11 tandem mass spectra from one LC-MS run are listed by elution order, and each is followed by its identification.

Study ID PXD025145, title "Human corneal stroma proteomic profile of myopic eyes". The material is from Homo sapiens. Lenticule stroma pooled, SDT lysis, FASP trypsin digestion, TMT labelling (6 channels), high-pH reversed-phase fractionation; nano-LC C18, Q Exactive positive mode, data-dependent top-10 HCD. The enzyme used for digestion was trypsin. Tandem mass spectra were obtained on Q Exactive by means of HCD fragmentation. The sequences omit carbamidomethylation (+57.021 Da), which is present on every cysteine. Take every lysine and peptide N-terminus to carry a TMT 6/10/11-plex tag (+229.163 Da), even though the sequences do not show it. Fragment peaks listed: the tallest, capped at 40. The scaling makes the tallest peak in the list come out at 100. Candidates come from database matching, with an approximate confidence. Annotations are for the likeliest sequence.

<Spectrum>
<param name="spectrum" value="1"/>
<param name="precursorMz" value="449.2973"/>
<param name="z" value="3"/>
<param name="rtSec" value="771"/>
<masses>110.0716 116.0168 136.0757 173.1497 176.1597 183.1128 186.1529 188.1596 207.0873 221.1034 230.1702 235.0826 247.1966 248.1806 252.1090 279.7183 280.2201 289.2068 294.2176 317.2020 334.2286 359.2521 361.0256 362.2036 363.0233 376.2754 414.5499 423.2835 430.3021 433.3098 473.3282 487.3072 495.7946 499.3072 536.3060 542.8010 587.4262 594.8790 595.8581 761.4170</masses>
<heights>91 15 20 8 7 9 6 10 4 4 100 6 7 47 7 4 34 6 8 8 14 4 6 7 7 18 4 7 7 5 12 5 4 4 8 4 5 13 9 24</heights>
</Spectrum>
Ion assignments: 376.2754: y1 +K, 473.3282: y2 +P, 587.4262: b1 +K, 294.2176: b1^2, 359.2521: y1-NH3, 230.1702: intact tag
Proposed peptide: KGTGAPK
Confidence: good

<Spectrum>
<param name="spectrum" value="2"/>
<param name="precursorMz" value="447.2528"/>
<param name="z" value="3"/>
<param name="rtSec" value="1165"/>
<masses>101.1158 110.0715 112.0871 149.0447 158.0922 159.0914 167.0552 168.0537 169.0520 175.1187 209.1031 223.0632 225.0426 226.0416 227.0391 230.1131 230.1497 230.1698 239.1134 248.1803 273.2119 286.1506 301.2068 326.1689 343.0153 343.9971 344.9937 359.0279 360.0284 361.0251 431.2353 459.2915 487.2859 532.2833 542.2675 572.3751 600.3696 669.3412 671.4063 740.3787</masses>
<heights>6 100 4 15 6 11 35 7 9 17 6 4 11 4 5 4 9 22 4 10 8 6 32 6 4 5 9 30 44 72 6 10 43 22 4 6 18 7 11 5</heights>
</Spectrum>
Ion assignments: 175.1187: y1 +R, 431.2353: y3 +QQ, 532.2833: y4 +T, 669.3412: y5 +H, 740.3787: y6 +A, 301.2068: b1 +A, 487.2859: b2 +W, 600.3696: b3 +I, 671.4063: b4 +A, 158.0922: y1-NH3, 286.1506: y2-NH3, 326.1689: y5-H2O^2, 273.2119: a1, 459.2915: a2, 572.3751: a3, 209.1031: internal-AH, 230.1131: internal-TQ, 239.1134: internal-HT, 110.0715: imm H, 112.0871: imm R-NH3, 159.0914: imm W, 230.1698: intact tag
Proposed peptide: AWIAHTQQR
Confidence: firm

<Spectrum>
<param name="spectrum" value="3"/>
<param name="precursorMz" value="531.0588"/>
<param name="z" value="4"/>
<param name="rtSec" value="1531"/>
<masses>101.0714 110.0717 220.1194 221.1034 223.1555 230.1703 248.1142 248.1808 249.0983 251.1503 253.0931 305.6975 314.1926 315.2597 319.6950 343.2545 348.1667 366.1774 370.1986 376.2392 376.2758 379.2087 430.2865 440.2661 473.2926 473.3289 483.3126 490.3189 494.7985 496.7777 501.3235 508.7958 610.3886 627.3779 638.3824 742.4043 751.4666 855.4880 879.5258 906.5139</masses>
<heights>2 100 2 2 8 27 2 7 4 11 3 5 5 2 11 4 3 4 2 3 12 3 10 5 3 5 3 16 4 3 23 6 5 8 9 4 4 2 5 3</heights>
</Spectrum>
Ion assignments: 376.2758: y1 +K, 490.3189: y2 +N, 627.3779: y3 +H, 314.1926: y3^2, 742.4043: y4 +D, 855.4880: y5 +L, 496.7777: y6^2 +H, 343.2545: b1 +I, 430.2865: b2 +S, 501.3235: b3 +A, 638.3824: b4 +H, 319.6950: b4^2, 751.4666: b5 +L, 376.2392: b5^2, 879.5258: b6 +Q, 440.2661: b6^2, 508.7958: b7^2 +H, 473.2926: y2-NH3, 483.3126: b3-H2O, 315.2597: a1, 473.3289: a3, 610.3886: a4, 223.1555: internal-HL-CO, 251.1503: internal-HL, 253.0931: internal-DH, 366.1774: internal-HLD, 379.2087: internal-HLQ, 101.0714: imm Q, 110.0717: imm H, 230.1703: intact tag
Proposed peptide: ISAHLQHLHLDHNK
Confidence: firm

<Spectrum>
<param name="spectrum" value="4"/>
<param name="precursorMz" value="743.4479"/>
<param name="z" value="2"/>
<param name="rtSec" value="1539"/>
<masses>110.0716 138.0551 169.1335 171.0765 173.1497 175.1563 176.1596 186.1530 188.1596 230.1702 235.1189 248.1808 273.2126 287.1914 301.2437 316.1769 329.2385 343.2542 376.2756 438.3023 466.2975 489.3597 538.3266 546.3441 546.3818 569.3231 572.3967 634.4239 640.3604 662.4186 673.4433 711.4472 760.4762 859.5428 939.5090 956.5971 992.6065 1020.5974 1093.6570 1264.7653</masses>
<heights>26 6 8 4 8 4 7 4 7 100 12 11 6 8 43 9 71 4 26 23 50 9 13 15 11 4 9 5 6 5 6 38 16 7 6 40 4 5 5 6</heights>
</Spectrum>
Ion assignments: 376.2756: y1 +K, 489.3597: y2 +I, 1020.5974: y7, 329.2385: b1 +V, 466.2975: b2 +H, 662.4186: b4 +PV, 572.3967: y3-CH4SO, 673.4433: y4-CH4SO, 760.4762: y5-CH4SO, 859.5428: y6-CH4SO, 956.5971: y7-CH4SO, 1093.6570: y8-CH4SO, 301.2437: a1, 438.3023: a2, 634.4239: a4, 711.4472: precursor-CH4SO^2, 110.0716: imm H, 230.1702: intact tag
Proposed peptide: VHPVSTM(ox)IK
Confidence: firm

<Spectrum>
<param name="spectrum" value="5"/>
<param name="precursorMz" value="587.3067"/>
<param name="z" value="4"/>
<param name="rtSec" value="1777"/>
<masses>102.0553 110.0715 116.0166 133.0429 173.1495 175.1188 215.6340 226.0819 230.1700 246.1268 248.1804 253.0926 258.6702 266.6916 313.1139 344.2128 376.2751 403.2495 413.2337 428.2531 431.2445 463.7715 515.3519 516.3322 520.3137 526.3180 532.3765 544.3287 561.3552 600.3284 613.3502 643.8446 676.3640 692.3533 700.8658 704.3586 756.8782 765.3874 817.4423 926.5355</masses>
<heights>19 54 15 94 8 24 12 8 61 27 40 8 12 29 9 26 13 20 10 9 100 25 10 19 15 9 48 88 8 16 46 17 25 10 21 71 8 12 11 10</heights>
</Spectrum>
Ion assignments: 175.1188: y1 +R, 532.3765: y2 +K, 266.6916: y2^2, 428.2531: y5^2 +AHD, 926.5355: y6 +A, 463.7715: y6^2, 520.3137: y7^2 +I, 600.3284: y8^2 +C, 643.8446: y9^2 +S, 700.8658: y10^2 +N, 765.3874: y11^2 +E, 344.2128: b1 +N, 431.2445: b2 +S, 544.3287: b3 +L, 704.3586: b4 +C, 817.4423: b5 +I, 515.3519: y2-NH3, 692.3533: y10-NH3^2, 756.8782: y11-NH3^2, 413.2337: b2-H2O, 526.3180: b3-H2O, 403.2495: a2, 516.3322: a3, 676.3640: a4, 253.0926: internal-HD, 102.0553: imm E, 110.0715: imm H, 133.0429: imm C(cam), 230.1700: intact tag
Proposed peptide: NSLCIENSCIAAHDKR
Confidence: firm

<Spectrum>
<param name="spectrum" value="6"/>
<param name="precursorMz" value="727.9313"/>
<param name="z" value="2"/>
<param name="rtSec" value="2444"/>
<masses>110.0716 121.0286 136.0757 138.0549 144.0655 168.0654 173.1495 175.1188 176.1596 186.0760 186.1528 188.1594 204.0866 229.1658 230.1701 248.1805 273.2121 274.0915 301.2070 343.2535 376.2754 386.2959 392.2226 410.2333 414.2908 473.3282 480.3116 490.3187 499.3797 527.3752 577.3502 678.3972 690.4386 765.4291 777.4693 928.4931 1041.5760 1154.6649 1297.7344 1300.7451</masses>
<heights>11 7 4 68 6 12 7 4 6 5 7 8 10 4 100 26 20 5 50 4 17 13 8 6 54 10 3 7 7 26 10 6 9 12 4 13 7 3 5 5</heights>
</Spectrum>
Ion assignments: 376.2754: y1 +K, 490.3187: y2 +N, 577.3502: y3 +S, 678.3972: y4 +T, 765.4291: y5 +S, 928.4931: y6 +Y, 1041.5760: y7 +I, 1154.6649: y8 +L, 301.2070: b1 +A, 414.2908: b2 +L, 527.3752: b3 +I, 690.4386: b4 +Y, 777.4693: b5 +S, 273.2121: a1, 386.2959: a2, 499.3797: a3, 136.0757: imm Y, 230.1701: intact tag
Proposed peptide: ALIYSTSNK
Confidence: firm

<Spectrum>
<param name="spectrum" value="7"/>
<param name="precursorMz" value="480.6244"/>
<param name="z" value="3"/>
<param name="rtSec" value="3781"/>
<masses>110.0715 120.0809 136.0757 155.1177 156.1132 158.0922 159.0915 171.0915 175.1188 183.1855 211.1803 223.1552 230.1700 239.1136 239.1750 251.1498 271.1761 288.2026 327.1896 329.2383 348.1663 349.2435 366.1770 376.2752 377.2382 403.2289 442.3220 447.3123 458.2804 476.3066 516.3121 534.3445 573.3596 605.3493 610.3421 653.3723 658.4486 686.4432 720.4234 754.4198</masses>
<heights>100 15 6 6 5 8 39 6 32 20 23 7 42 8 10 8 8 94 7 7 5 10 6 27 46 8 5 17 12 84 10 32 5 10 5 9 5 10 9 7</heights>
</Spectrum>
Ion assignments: 175.1188: y1 +R, 288.2026: y2 +L, 403.2289: y3 +D, 516.3121: y4 +L, 653.3723: y5 +H, 327.1896: y5^2, 754.4198: y6 +T, 377.2382: b1 +F, 476.3066: b2 +V, 573.3596: b3 +P, 686.4432: b4 +L, 158.0922: y1-NH3, 271.1761: y2-NH3, 349.2435: a1, 658.4486: a4, 223.1552: internal-HL-CO, 239.1136: internal-TH, 251.1498: internal-HL, 366.1770: internal-HLD, 110.0715: imm H, 120.0809: imm F, 230.1700: intact tag
Proposed peptide: FVPLTHLDLR
Confidence: firm

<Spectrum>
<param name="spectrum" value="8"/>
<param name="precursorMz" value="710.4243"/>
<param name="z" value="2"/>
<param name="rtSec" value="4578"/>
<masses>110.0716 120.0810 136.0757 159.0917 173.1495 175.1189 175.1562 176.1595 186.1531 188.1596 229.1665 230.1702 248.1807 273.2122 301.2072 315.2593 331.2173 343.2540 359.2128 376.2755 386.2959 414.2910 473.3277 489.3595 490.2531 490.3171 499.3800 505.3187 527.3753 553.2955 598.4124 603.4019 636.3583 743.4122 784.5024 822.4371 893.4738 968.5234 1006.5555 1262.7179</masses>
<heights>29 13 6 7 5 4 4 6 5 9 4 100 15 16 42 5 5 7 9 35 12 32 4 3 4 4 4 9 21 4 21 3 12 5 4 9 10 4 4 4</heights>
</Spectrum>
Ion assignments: 376.2755: y1 +K, 505.3187: y2 +E, 636.3583: y3 +M, 822.4371: y4 +W, 893.4738: y5 +A, 1006.5555: y6 +I, 301.2072: b1 +A, 414.2910: b2 +I, 527.3753: b3 +I, 598.4124: b4 +A, 273.2122: a1, 386.2959: a2, 499.3800: a3, 159.0917: imm W, 230.1702: intact tag
Proposed peptide: AIIAWMEK
Confidence: firm

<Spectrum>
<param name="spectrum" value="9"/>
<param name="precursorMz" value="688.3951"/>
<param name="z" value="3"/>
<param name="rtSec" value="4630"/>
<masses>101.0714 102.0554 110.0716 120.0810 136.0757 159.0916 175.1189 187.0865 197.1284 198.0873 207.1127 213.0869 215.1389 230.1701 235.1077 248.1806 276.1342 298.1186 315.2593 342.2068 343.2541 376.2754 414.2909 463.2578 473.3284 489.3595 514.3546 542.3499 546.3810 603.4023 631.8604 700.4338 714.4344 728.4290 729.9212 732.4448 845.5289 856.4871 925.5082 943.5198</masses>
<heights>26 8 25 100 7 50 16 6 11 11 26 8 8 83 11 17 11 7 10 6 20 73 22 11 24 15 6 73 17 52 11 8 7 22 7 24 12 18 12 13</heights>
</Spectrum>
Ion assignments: 376.2754: y1 +K, 489.3595: y2 +L, 546.3810: y3 +G, 603.4023: y4 +G, 732.4448: y5 +E, 845.5289: y6 +L, 343.2541: b1 +I, 414.2909: b2 +A, 542.3499: b3 +Q, 728.4290: b4 +W, 856.4871: b5 +Q, 943.5198: b6 +S, 714.4344: y5-H2O, 925.5082: b6-H2O, 315.2593: a1, 514.3546: a3, 700.4338: a4, 207.1127: internal-SF-CO, 235.1077: internal-SF, 276.1342: internal-FQ, 101.0714: imm Q, 102.0554: imm E, 120.0810: imm F, 159.0916: imm W, 230.1701: intact tag
Proposed peptide: IAQWQSFQLEGGLK
Confidence: firm

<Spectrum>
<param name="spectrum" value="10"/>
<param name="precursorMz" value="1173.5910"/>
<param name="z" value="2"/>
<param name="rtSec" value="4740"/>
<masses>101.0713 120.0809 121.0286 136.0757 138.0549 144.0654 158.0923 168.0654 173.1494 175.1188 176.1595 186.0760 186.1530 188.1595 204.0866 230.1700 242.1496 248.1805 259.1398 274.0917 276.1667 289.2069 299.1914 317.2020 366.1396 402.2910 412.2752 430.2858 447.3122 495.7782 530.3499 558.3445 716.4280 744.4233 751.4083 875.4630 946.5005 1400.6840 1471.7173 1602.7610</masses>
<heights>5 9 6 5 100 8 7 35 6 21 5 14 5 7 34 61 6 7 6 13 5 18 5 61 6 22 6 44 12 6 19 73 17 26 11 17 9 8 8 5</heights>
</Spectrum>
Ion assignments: 175.1188: y1 +R, 276.1667: y2 +T, 751.4083: y6, 1400.6840: y13, 1471.7173: y14 +A, 1602.7610: y15 +M, 317.2020: b1 +S, 430.2858: b2 +L, 558.3445: b3 +Q, 744.4233: b4 +W, 875.4630: b5 +M, 946.5005: b6 +A, 158.0923: y1-NH3, 259.1398: y2-NH3, 412.2752: b2-H2O, 289.2069: a1, 402.2910: a2, 530.3499: a3, 716.4280: a4, 242.1496: internal-LQ, 101.0713: imm Q, 120.0809: imm F, 136.0757: imm Y, 230.1700: intact tag
Proposed peptide: SLQWMAGGTFTGEALQYTR
Confidence: firm

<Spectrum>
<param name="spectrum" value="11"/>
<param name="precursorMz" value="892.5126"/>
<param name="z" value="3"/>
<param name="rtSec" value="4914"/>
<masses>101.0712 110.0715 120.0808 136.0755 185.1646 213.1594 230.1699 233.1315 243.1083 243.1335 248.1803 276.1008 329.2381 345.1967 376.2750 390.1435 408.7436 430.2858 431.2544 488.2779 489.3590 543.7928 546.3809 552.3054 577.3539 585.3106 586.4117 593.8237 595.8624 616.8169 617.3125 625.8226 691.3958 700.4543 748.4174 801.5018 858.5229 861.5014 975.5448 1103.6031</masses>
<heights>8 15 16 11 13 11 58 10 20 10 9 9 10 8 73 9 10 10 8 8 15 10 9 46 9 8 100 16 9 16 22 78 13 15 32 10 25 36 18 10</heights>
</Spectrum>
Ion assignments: 376.2750: y1 +K, 489.3590: y2 +L, 586.4117: y3 +P, 700.4543: y4 +N, 801.5018: y5 +T, 858.5229: y6 +G, 329.2381: b1 +V, 430.2858: b2 +T, 577.3539: b3 +F, 691.3958: b4 +N, 748.4174: b5 +G, 861.5014: b6 +L, 975.5448: b7 +N, 1103.6031: b8 +Q, 185.1646: internal-IV-CO, 213.1594: internal-IV, 243.1083: internal-NQ, 243.1335: internal-IE, 276.1008: internal-QM(ox), 390.1435: internal-NQM(ox), 101.0712: imm Q, 120.0808: imm F, 230.1699: intact tag
Proposed peptide: VTFNGLNQM(ox)IVIELGTNPLK
Confidence: firm